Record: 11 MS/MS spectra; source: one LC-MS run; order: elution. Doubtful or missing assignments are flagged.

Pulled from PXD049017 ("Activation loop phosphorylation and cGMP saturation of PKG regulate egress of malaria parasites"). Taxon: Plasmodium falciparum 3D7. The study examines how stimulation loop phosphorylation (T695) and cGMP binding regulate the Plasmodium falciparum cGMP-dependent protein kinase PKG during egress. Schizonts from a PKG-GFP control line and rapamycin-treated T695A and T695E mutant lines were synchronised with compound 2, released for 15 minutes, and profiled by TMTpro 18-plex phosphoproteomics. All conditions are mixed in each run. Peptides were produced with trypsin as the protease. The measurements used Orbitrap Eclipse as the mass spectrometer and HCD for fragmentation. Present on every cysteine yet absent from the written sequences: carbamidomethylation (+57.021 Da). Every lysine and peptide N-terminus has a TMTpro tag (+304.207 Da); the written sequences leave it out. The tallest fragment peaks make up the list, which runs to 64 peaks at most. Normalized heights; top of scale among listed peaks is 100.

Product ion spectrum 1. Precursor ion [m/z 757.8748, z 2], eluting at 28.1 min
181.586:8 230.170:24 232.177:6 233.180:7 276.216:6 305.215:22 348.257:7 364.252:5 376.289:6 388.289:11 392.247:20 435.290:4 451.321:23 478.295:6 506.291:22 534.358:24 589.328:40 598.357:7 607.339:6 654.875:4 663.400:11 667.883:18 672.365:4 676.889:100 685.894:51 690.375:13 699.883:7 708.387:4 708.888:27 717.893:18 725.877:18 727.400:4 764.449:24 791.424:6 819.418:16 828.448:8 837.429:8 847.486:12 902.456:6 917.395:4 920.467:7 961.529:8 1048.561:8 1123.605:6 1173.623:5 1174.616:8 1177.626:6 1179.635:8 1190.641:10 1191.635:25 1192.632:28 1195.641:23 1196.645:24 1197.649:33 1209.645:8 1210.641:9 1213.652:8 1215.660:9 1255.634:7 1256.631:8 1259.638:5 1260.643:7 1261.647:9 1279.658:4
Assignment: SNT[Phospho]TEM[Oxidation]K
Match probability: 70%
Runners-up: SNTT[Phospho]EM[Oxidation]K, probability 30%
Peak assignments (first sequence):
* 305.22 = intact tag
* 364.25 = a1
* 392.25 = b1
* 451.32 = y1
* 478.30 = a2
* 506.29 = b2
* 534.36 = y2-64
* 589.33 = b3-98
* 598.36 = y2
* 663.40 = y3-64
* 690.38 = b4-98
* 708.89 = parent-98^2+
* 725.88 = parent-64^2+
* 727.40 = y3
* 764.45 = y4-64
* 819.42 = b5-98
* 828.45 = y4
* 917.40 = b5

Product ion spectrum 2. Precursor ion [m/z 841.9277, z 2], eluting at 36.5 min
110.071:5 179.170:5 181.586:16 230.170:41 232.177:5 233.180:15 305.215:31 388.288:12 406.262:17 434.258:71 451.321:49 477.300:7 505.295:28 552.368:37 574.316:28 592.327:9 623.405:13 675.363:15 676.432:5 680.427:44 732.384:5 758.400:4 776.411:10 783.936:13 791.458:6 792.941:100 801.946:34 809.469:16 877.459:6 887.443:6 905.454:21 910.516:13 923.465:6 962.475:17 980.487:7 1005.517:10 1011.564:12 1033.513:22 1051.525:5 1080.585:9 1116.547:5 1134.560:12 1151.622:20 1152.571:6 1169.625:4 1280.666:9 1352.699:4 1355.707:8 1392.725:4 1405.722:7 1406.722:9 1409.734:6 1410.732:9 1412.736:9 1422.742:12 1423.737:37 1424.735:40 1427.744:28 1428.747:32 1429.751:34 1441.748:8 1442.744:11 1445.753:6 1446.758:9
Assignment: EAS[Phospho]TTEGATK
Match probability: 60%
Runners-up: EAST[Phospho]TEGATK, probability 35%
Peak assignments (first sequence):
* 305.22 = intact tag
* 406.26 = a1
* 434.26 = b1
* 451.32 = y1
* 477.30 = a2
* 505.30 = b2
* 552.37 = y2
* 574.32 = b3-98
* 623.41 = y3
* 675.36 = b4-98
* 680.43 = y4
* 776.41 = b5-98
* 791.46 = y5-18
* 792.94 = parent-98^2+
* 809.47 = y5
* 905.45 = b6-98
* 910.52 = y6
* 962.48 = b7-98
* 1011.56 = y7
* 1033.51 = b8-98
* 1080.59 = y8-98
* 1134.56 = b9-98
* 1151.62 = y9-98

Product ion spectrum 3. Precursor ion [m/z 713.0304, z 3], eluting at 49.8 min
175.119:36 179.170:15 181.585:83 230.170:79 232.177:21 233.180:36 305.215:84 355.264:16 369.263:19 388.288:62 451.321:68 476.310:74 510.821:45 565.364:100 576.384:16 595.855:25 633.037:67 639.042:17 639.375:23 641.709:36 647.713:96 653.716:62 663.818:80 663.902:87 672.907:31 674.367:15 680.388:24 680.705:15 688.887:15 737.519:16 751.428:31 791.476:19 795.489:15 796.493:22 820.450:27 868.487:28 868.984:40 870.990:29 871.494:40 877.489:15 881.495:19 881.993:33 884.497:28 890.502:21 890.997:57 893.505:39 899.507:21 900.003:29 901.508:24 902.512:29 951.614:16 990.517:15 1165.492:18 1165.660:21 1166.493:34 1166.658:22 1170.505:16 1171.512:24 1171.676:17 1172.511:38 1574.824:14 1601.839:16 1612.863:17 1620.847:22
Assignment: KVDS[Phospho]TS[Phospho]ADNK
Match probability: 95%
Runners-up: none in contention
Modified residues: phosphorylation on S4 and phosphorylation on S6
Precursor mass error: +0.3 ppm
Backbone bonds with an ion: 6 of 9
Peak assignments:
* 305.22 = intact tag
* 369.26 = b1^2+
* 451.32 = y1
* 476.31 = b3^2+
* 510.82 = b4-98^2+
* 565.36 = y2
* 680.39 = y3
* 737.52 = b1
* 751.43 = y4
* 820.45 = y5-98
* 951.61 = b3

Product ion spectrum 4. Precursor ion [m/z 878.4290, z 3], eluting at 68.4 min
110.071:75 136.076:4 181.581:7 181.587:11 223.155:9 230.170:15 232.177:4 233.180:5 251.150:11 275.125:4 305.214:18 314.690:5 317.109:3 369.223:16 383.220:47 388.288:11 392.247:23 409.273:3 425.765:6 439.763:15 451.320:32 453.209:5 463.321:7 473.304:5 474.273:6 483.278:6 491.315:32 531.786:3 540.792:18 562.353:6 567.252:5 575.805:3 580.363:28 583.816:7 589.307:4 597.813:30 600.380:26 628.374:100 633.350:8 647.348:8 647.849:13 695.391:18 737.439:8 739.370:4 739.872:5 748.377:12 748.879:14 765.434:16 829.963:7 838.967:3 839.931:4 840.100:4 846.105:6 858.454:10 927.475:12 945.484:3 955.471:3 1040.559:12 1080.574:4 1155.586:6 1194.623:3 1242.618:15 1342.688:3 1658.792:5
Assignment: SVHHLSDNVSDLS[Phospho]YDEK
Match probability: 99%
Runners-up: none in contention
Modified residues: phosphorylation on S13
Precursor mass error: -0.6 ppm
Backbone bonds with an ion: 14 of 16
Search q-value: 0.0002
Peak assignments:
* 110.07 = imm. H
* 136.08 = imm. Y
* 223.16 = internal HL-28
* 251.15 = internal HL
* 275.13 = internal HH
* 305.21 = intact tag
* 314.69 = b3^2+
* 317.11 = internal SDN
* 383.22 = b4^2+
* 392.25 = b1
* 439.76 = b5^2+
* 451.32 = y1
* 453.21 = internal HLSD
* 463.32 = a2
* 473.30 = b2-18
* 474.27 = b6-18^2+
* 483.28 = b6^2+
* 491.32 = b2
* 531.79 = b7-18^2+
* 540.79 = b7^2+
* 562.35 = y2-18
* 580.36 = y2
* 597.81 = b8^2+
* 600.38 = a3
* 628.37 = b3
* 647.35 = b9^2+
* 695.39 = y3
* 737.44 = a4
* 739.37 = b11-18^2+
* 739.87 = b11-18^2+ 13C
* 748.38 = b11^2+
* 748.88 = b11^2+ 13C
* 765.43 = b4
* 858.45 = y4
* 927.48 = y5-98
* 1040.56 = y6-98
* 1080.57 = b7
* 1155.59 = y7-98
* 1194.62 = b8
* 1242.62 = y8-98

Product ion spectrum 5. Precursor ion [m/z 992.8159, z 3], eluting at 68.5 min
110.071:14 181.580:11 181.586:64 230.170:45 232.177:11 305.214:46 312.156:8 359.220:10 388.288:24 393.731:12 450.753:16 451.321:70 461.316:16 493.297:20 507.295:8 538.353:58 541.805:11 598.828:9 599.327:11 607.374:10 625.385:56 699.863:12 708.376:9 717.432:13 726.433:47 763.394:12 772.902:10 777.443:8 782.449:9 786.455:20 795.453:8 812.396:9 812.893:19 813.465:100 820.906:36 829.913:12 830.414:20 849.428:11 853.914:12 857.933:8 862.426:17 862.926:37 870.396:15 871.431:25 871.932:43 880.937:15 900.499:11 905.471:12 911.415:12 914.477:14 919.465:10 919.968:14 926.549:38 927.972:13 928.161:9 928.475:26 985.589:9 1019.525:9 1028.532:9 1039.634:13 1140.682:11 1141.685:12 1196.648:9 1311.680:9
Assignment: RQQS[Phospho]NIS[Phospho]NSNQDTLLSTSSK
Match probability: 45%
Runners-up: RQQS[Phospho]NISNS[Phospho]NQDTLLSTSSK, probability 40%; RQQS[Phospho]NISNSNQDT[Phospho]LLSTSSK, probability 10%
Peak assignments (first sequence):
* 305.21 = intact tag
* 359.22 = b3^2+
* 393.73 = b4-98^2+
* 450.75 = b5-98^2+
* 451.32 = y1
* 461.32 = b1
* 507.30 = b6-98^2+
* 538.35 = y2
* 607.37 = y3-18
* 625.39 = y3
* 717.43 = b3
* 726.43 = y4
* 786.46 = b4-98
* 795.45 = y5-18
* 813.47 = y5
* 900.50 = b5-98
* 926.55 = y6
* 1039.63 = y7
* 1140.68 = y8
* 1141.69 = y8 13C

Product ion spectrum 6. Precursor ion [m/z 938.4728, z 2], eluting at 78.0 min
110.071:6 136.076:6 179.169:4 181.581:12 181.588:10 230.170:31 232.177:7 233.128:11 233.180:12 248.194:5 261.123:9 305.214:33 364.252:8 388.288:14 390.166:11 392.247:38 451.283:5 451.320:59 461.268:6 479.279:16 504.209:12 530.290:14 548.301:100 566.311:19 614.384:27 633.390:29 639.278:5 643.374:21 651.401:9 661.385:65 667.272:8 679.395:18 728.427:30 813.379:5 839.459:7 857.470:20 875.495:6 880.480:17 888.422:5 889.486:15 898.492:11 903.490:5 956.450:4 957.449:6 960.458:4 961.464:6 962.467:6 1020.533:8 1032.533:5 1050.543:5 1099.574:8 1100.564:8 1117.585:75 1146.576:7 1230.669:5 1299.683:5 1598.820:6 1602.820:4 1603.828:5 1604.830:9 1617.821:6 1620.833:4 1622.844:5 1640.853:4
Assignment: SSS[Phospho]IPYENYK
Match probability: 99%
Runners-up: none in contention
Modified residues: phosphorylation on S3
Precursor mass error: -0.1 ppm
Backbone bonds with an ion: 9 of 9
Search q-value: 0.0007
Peak assignments:
* 136.08 = imm. Y
* 233.13 = internal PY-28
* 261.12 = internal PY
* 305.21 = intact tag
* 364.25 = a1
* 390.17 = internal PYE
* 392.25 = b1
* 451.28 = a2
* 451.32 = y1
* 461.27 = b2-18
* 479.28 = b2
* 504.21 = internal PYEN
* 548.30 = b3-98
* 614.38 = y2
* 661.39 = b4-98
* 667.27 = internal PYENY
* 728.43 = y3
* 839.46 = y4-18
* 857.47 = y4
* 889.49 = parent-98^2+
* 1020.53 = y5
* 1050.54 = b7-98
* 1099.57 = y6-18
* 1100.56 = y6-17
* 1117.59 = y6
* 1230.67 = y7
* 1299.68 = y8-98

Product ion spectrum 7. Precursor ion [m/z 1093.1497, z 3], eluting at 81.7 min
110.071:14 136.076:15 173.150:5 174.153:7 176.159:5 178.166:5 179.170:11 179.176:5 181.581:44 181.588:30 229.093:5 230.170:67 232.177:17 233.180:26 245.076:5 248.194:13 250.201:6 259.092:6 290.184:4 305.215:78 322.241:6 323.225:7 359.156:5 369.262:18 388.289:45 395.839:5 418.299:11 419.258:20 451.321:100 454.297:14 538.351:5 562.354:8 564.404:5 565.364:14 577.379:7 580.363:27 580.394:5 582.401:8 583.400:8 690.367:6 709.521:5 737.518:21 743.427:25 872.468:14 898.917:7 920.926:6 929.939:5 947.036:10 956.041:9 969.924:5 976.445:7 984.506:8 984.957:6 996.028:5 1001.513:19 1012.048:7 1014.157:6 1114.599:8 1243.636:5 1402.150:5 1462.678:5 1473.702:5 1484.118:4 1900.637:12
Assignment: KTS[Phospho]CS[Phospho]ENNDDDEIEEYEK
Match probability: 85%
Runners-up: KT[Phospho]SCS[Phospho]ENNDDDEIEEYEK, probability 10%
Modified residues: phosphorylation on S3 and phosphorylation on S5
Precursor mass error: +1.0 ppm
Backbone bonds with an ion: 9 of 17
Peak assignments (first sequence):
* 136.08 = imm. Y
* 305.22 = intact tag
* 369.26 = b1^2+
* 451.32 = y1
* 454.30 = b3-98^2+
* 562.35 = y2-18
* 580.36 = y2
* 709.52 = a1
* 737.52 = b1
* 743.43 = y3
* 872.47 = y4
* 1001.51 = y5
* 1114.60 = y6
* 1243.64 = y7
* 1473.70 = y9

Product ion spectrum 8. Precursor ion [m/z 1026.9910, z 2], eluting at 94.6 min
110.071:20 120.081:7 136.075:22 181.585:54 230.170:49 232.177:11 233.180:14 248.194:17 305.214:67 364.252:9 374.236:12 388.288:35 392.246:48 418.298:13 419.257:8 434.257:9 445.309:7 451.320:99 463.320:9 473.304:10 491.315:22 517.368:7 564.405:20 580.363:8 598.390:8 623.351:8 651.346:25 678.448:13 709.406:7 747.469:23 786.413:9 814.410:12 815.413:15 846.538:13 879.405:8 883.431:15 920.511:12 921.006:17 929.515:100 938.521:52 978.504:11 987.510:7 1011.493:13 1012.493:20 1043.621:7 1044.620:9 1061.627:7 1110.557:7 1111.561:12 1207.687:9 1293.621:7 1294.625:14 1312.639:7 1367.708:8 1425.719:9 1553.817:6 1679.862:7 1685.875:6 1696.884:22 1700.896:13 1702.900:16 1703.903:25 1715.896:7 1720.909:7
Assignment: SVCYS[Phospho]QVS[Phospho]NLK
Match probability: 99%
Runners-up: none in contention
Modified residues: phosphorylation on S5 and phosphorylation on S8
Precursor mass error: +1.2 ppm
Backbone bonds with an ion: 7 of 10
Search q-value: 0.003
Peak assignments:
* 136.08 = imm. Y
* 305.21 = intact tag
* 364.25 = a1
* 392.25 = b1
* 451.32 = y1
* 463.32 = a2
* 473.30 = b2-18
* 491.32 = b2
* 564.41 = y2
* 623.35 = a3
* 651.35 = b3
* 678.45 = y3
* 747.47 = y4-98
* 786.41 = a4
* 814.41 = b4
* 846.54 = y5-98
* 883.43 = b5-98
* 1011.49 = b6-98
* 1110.56 = b7-98

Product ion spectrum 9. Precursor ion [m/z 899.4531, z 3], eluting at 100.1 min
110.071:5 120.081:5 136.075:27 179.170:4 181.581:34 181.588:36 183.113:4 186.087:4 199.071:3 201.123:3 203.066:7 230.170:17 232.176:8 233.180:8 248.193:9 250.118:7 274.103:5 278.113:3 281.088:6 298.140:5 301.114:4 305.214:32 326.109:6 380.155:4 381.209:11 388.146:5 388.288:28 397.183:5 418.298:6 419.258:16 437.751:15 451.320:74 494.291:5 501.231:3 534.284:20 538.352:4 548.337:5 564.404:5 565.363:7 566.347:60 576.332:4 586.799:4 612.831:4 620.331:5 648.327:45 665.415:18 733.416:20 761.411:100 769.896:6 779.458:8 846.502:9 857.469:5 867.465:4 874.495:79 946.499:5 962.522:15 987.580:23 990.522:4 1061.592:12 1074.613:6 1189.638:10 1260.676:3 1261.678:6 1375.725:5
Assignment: NDNLIISDANYVS[Phospho]NNVDK
Match probability: 99%
Runners-up: none in contention
Modified residues: phosphorylation on S13
Precursor mass error: +0.9 ppm
Backbone bonds with an ion: 13 of 17
Peak assignments:
* 136.08 = imm. Y
* 183.11 = internal IS-18
* 186.09 = internal AN
* 201.12 = internal IS
* 203.07 = internal SD
* 250.12 = internal NY-28
* 274.10 = internal SDA
* 278.11 = internal NY
* 301.11 = internal DAN
* 305.21 = intact tag
* 388.15 = internal SDAN
* 419.26 = b1
* 451.32 = y1
* 534.28 = b2
* 548.34 = y2-18
* 566.35 = y2
* 612.83 = y8-98^2+
* 620.33 = a3
* 648.33 = b3
* 665.42 = y3
* 733.42 = a4
* 761.41 = b4
* 779.46 = y4
* 846.50 = a5
* 857.47 = b5-17
* 874.50 = b5
* 962.52 = y6-98
* 987.58 = b6
* 1061.59 = y7-98
* 1074.61 = b7
* 1189.64 = b8
* 1260.68 = b9

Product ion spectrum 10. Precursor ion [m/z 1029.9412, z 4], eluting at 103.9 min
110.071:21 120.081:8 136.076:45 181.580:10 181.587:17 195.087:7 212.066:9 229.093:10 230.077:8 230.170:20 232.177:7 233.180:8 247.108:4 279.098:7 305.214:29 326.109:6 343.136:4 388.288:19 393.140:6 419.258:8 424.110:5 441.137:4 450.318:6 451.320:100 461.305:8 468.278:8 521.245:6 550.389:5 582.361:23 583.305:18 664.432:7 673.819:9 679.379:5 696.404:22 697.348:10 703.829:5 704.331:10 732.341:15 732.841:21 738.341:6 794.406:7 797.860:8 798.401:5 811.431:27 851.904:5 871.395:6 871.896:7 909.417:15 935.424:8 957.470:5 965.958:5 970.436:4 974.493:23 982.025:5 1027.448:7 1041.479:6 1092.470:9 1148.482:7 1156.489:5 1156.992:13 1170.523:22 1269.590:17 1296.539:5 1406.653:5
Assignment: YDNTNEEVHGMFQS[Phospho]DEEYDNNNLYDNMK
Match probability: 95%
Runners-up: none in contention
Modified residues: phosphorylation on S14
Precursor mass error: +0.8 ppm
Backbone bonds with an ion: 17 of 27
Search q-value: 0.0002
Peak assignments:
* 110.07 = imm. H
* 120.08 = imm. F
* 136.08 = imm. Y
* 195.09 = internal HG
* 229.09 = internal NN
* 230.08 = internal DN
* 279.10 = internal YD
* 305.21 = intact tag
* 343.14 = internal NNN
* 393.14 = internal YDN
* 451.32 = y1
* 468.28 = b1
* 582.36 = y2
* 583.31 = b2
* 679.38 = y3-17
* 696.40 = y3
* 697.35 = b3
* 703.83 = b9^2+
* 732.34 = b10^2+
* 732.84 = b10^2+ 13C
* 794.41 = y4-17
* 797.86 = b11^2+
* 798.40 = b4
* 811.43 = y4
* 871.40 = b12^2+
* 871.90 = b12^2+ 13C
* 935.42 = b13^2+
* 957.47 = y5-17
* 974.49 = y5
* 1027.45 = b15-98^2+
* 1041.48 = b6
* 1156.49 = b17-98^2+
* 1170.52 = b7
* 1269.59 = b8
* 1406.65 = b9

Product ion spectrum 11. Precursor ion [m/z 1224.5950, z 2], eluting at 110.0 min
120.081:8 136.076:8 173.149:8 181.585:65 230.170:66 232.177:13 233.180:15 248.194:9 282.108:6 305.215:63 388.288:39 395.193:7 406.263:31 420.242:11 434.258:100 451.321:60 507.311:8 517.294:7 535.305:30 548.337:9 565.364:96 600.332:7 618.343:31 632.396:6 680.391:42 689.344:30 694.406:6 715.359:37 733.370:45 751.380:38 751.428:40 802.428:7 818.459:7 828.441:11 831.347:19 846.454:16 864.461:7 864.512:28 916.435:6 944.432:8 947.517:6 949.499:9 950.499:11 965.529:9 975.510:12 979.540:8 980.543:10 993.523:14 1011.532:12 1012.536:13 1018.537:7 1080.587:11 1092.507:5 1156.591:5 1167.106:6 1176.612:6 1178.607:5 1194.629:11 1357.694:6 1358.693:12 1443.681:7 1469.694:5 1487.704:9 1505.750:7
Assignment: ETT[Phospho]DLFYNTDLADNK
Match probability: 98%
Runners-up: none in contention
Modified residues: phosphorylation on T3
Precursor mass error: -0.0 ppm
Backbone bonds with an ion: 13 of 14
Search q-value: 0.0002
Peak assignments:
* 120.08 = imm. F
* 136.08 = imm. Y
* 305.22 = intact tag
* 406.26 = a1
* 434.26 = b1
* 451.32 = y1
* 507.31 = a2
* 517.29 = b2-18
* 535.31 = b2
* 548.34 = y2-17
* 565.36 = y2
* 618.34 = b3-98
* 680.39 = y3
* 733.37 = b4-98
* 751.43 = y4
* 831.35 = b4
* 846.45 = b5-98
* 864.51 = y5
* 916.44 = a5
* 944.43 = b5
* 979.54 = y6
* 980.54 = y6 13C
* 993.52 = b6-98
* 1080.59 = y7
* 1156.59 = b7-98
* 1176.61 = y8-18
* 1194.63 = y8
* 1357.69 = y9